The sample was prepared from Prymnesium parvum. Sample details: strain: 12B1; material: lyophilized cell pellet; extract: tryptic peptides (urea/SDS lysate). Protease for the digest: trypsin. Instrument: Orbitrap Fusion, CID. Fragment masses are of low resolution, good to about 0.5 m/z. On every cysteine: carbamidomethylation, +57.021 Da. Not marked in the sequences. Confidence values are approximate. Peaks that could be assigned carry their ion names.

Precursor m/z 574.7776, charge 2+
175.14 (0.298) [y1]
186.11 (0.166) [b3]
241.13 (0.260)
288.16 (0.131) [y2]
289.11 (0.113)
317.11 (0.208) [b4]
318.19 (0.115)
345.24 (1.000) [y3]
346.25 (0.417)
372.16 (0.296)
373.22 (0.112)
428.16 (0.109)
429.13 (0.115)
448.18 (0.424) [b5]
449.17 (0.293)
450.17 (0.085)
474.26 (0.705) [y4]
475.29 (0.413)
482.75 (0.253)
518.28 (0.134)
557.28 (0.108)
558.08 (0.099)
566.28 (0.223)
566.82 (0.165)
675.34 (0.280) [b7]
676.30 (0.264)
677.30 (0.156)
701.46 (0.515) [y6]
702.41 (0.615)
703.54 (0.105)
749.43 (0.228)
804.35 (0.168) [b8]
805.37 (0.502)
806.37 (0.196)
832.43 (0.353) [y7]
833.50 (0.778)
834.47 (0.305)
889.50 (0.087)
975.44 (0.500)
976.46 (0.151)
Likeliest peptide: GGAMMQVEGLR
Confidence: near certain, 99%
Next best: -
Mods: none
Mass error: -6.2 ppm
Cleavages seen: 7 of 10
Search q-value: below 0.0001
Taxon: Prymnesium parvum
Neutral mass: 1147.541 Da